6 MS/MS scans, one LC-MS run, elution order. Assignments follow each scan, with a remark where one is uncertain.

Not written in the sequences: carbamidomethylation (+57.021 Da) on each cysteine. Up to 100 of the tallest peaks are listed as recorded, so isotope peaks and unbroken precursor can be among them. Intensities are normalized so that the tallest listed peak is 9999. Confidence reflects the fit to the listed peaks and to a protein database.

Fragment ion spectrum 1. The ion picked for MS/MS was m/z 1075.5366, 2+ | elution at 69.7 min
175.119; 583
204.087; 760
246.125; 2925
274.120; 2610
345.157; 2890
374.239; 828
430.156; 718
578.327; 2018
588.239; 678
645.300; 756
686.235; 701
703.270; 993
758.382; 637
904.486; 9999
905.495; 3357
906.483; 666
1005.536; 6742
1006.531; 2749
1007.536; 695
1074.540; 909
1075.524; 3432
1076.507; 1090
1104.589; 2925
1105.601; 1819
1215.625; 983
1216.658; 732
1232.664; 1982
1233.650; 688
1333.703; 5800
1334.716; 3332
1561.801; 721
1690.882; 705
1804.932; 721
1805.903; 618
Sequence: CLANEDITQVTPTQGFNIK as its M+1 isotope
Estimated confidence: confident, 99%
Alternative assignments: nothing close
Cleavages seen: 12 of 18; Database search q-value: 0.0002
Fragment assignments: y8 = 904.486; y9 = 1005.536; y12 = 1333.703; y8 iso1 = 905.495; y12 iso1 = 1334.716; a2 = 246.125; y10 = 1104.589; b3 = 345.157; y9 iso1 = 1006.531; b2 = 274.120; y5 = 578.327; y11 = 1232.664; y10 iso1 = 1105.601; b6 = 703.270; y11-NH3 = 1215.625; y3 = 374.239; PTQGFN internal = 645.300; y14 = 1561.801; y16 = 1804.932; ANED internal = 430.156; y15 = 1690.882; b6-NH3 = 686.235; y9 iso2 = 1007.536; b5 = 588.239

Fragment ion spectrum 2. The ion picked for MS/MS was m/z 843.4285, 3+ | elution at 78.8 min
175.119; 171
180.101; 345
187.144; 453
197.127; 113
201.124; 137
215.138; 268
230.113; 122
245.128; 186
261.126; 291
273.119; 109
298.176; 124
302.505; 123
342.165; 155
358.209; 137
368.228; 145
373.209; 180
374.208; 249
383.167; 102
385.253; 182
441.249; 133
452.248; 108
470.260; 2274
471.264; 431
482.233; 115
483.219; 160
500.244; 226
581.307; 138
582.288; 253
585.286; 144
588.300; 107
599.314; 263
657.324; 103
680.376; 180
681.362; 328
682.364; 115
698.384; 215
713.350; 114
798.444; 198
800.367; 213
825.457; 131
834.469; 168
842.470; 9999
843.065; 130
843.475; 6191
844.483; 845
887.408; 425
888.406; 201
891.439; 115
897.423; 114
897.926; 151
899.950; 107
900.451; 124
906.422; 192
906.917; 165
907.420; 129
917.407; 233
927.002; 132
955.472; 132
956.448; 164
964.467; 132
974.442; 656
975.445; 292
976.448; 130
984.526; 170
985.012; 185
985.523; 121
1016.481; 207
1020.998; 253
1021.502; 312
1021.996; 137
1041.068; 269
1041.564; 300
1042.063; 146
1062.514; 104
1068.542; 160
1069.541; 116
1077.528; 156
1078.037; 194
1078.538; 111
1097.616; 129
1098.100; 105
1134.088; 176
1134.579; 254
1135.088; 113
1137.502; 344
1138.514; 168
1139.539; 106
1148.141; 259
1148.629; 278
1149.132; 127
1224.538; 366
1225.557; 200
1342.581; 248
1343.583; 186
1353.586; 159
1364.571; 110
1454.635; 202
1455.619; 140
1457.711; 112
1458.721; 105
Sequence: LM(+15.99)LLNQQNVFEISSFREESVK as its M+1 isotope
Estimated confidence: unlikely, 30%
Alternative assignments: LM(+15.99)LLNQ(+0.98)QNVFEISSFREESVK, unlikely, 10%; LM(+15.99)LLN(+0.98)QQNVFEISSFREESVK, unlikely, 5%; something unlisted, possible, 55%
Fragment assignments (top candidate): y17 2+ iso1 = 1021.502; b2 = 261.126; y19 2+ iso1 = 1134.579; y17 2+ = 1020.998; b3 = 374.208; y18 2+ iso1 = 1078.037; y19 2+ = 1134.088; y9 = 1068.542; y18 2+ = 1077.528; y17 2+ iso2 = 1021.996; y16-NH3 2+ = 955.472; y8-NH3 = 964.467; y15 2+ iso1 = 900.451; y9 iso1 = 1069.541; y15-NH3 2+ = 891.439; y19 2+ iso2 = 1135.088; b2-CH4SO = 197.127; y12 = 1457.711; y18 2+ iso2 = 1078.538; y15 2+ = 899.950; y12 iso1 = 1458.721

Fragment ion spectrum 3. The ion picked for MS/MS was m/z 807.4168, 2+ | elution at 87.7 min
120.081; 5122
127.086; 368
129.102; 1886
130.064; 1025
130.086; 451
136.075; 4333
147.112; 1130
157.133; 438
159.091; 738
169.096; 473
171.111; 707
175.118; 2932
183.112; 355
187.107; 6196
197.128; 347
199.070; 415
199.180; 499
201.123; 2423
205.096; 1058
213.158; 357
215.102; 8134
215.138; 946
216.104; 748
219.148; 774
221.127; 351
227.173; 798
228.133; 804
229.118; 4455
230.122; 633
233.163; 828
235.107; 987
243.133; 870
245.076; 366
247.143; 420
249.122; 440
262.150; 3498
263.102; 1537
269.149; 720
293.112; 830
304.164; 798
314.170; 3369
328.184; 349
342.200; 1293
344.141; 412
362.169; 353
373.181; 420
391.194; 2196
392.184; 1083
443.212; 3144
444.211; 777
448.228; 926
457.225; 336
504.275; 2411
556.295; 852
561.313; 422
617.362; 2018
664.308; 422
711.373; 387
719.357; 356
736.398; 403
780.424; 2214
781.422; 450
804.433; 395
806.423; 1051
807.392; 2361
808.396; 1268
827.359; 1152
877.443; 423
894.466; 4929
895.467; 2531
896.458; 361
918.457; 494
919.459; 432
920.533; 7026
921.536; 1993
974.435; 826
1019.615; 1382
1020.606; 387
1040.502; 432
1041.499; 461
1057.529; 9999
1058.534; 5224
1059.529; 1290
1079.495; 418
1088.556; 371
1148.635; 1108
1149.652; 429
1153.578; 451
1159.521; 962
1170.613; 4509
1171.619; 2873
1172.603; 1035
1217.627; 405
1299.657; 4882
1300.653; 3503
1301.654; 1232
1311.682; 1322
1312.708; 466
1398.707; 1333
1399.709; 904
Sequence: DVVELYNYLLESR as its M+1 isotope
Estimated confidence: confident, 99%
Alternative assignments: nothing close
Cleavages seen: 11 of 12; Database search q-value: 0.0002
Fragment assignments: y8 = 1057.529; b2 = 215.102; a2 = 187.107; y8 iso1 = 1058.534; y7 = 894.466; y10 = 1299.657; y9 = 1170.613; VE internal = 229.118; imm. Y = 136.075; y10 iso1 = 1300.653; y2 = 262.150; b3 = 314.170; b4 = 443.212; y1 = 175.118; y9 iso1 = 1171.619; y7 iso1 = 895.467; VE-CO internal = 201.123; y4 = 504.275; y6 = 780.424; y3 = 391.194; y5 = 617.362; y11 = 1398.707; VEL internal = 342.200; y8 iso2 = 1059.529; y10 iso2 = 1301.654; EL-CO internal = 215.138; y11 iso1 = 1399.709; EL internal = 243.133; b5 = 556.295; LL internal = 227.173; b4 iso1 = 444.211; b2 iso1 = 216.104; VE internal iso1 = 230.122; LL-CO internal = 199.180; y8-NH3 iso1 = 1041.499; y9-NH3 = 1153.578; y6 iso1 = 781.422; y8-NH3 = 1040.502; y7-NH3 = 877.443; y3-H2O = 373.181; b6 = 719.357; VVE internal = 328.184

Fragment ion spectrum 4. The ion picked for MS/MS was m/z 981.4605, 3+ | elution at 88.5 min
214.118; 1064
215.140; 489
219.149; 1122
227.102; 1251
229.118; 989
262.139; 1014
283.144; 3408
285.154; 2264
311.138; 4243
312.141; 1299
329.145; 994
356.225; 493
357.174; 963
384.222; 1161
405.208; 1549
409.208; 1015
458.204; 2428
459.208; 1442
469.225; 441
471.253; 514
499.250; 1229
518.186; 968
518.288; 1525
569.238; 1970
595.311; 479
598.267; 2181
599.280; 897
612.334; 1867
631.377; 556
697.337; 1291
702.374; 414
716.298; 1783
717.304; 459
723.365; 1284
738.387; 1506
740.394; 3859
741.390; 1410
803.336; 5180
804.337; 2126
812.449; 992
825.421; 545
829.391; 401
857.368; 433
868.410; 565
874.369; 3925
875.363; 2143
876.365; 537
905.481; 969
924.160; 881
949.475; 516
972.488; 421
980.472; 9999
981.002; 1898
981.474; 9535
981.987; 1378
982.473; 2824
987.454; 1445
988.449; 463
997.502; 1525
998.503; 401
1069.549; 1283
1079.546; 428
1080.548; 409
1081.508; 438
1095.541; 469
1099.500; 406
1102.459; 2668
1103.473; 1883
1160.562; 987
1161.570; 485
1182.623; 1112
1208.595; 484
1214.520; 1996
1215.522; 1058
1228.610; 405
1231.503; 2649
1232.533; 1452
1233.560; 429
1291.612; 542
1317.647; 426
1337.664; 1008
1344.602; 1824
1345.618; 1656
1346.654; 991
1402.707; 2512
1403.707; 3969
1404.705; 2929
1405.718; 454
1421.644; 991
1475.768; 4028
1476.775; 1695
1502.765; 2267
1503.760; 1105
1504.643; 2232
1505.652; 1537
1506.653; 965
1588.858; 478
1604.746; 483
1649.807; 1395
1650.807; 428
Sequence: AVNVDLQPEIEEVCLEDLASFCFDK as its M+2 isotope
Estimated confidence: confident, 99%
Alternative assignments: nothing close
Cleavages seen: 16 of 24; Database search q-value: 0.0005
Fragment assignments: y6 = 803.336; y7 = 874.369; b7 = 740.394; b3 = 285.154; y12 = 1504.643; PEIEE internal = 598.267; y6 iso1 = 804.337; y4 = 569.238; b6 = 612.334; y11 = 1344.602; y5 = 716.298; y12 iso1 = 1505.652; y8 = 987.454; PEIEEV internal = 697.337; b7-NH3 = 723.365; b5 = 499.250; b4 = 384.222; y3 = 409.208; y2 = 262.139; b12 = 1337.664; NVD internal = 329.145; y12 iso2 = 1506.653; DLQ internal = 357.174; a5 = 471.253; b11 = 1208.595; b6-NH3 = 595.311; y8 iso1 = 988.449; y5 iso1 = 717.304; PEIE internal = 469.225

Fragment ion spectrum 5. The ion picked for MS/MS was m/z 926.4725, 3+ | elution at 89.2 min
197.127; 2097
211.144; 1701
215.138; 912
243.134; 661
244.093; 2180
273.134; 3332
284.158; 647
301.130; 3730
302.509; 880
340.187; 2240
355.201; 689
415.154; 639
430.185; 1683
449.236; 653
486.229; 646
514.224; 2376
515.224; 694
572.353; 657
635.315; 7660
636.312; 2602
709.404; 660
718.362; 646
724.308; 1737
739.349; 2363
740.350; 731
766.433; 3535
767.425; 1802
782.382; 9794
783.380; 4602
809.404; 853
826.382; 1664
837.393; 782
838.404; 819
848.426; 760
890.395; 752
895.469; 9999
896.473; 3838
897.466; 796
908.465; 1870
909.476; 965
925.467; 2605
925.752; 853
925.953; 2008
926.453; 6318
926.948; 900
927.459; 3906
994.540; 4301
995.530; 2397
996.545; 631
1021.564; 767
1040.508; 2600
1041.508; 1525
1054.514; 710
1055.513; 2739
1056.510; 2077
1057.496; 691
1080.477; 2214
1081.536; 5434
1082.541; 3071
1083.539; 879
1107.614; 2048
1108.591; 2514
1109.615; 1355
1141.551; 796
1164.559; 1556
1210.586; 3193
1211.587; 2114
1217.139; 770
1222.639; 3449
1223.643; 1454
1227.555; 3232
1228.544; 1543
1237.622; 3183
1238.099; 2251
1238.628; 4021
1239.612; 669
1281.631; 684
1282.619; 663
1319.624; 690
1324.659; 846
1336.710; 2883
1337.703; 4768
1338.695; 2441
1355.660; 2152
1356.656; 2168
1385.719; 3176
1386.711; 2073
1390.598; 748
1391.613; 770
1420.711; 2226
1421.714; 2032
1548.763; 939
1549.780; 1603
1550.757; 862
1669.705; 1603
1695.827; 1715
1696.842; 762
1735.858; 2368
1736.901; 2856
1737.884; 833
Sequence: ITSPGANYHVPAFPLEWLFPSFER as its M+2 isotope
Estimated confidence: probable, 85%
Alternative assignments: something unlisted, unlikely, 15%
Cleavages seen: 9 of 23; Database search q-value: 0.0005
Fragment assignments: y7 = 895.469; y6 = 782.382; y5 = 635.315; y8 = 1081.536; y6 iso1 = 783.380; y7 iso1 = 896.473; y9 = 1210.586; y21 2+ = 1237.622; y8 iso1 = 1082.541; y5 iso1 = 636.312; b10 = 1040.508; y14 = 1735.858; PLE internal = 340.187; y11 = 1420.711; b13 iso1 = 1356.656; b13 = 1355.660; y9 iso1 = 1211.587; b2-H2O = 197.127; y11 iso1 = 1421.714; y12-H2O = 1549.780; b10 iso1 = 1041.508; b15-NH3 = 1548.763; b2 = 215.138; y8 iso2 = 1083.539; y12-NH3 = 1550.757; b3-H2O = 284.158; b14-NH3 2+ = 718.362

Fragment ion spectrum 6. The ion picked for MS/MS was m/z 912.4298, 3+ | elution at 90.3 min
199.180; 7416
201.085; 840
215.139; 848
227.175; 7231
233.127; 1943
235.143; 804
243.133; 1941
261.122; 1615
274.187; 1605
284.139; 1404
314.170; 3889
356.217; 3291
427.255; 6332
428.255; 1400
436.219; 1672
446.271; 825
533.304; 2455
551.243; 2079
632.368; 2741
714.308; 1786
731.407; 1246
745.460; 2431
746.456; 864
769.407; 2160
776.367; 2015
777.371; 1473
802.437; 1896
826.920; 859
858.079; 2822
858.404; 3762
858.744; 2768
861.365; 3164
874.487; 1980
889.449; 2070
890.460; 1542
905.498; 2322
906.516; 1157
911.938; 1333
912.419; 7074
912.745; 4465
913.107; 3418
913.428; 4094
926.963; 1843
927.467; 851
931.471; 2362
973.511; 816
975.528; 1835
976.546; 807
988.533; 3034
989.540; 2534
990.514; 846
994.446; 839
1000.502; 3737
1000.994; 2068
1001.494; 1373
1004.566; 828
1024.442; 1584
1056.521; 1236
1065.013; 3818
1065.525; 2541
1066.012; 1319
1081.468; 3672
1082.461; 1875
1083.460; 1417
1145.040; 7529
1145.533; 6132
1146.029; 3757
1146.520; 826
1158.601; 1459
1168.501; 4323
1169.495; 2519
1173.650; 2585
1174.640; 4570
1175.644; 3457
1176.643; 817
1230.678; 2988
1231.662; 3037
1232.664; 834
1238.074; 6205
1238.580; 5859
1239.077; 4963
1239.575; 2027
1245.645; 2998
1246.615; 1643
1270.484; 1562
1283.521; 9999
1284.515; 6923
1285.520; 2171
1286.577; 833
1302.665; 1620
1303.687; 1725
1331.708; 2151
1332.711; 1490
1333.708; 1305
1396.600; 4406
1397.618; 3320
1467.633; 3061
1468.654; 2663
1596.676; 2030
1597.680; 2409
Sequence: unidentified

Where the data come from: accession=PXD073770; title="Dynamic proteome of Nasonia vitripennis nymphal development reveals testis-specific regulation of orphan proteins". Biological source: Nasonia vitripennis. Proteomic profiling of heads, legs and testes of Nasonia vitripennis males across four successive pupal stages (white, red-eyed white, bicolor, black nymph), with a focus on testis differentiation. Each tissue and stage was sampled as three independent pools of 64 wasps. Digested with trypsin. Spectra were acquired on Q Exactive HF.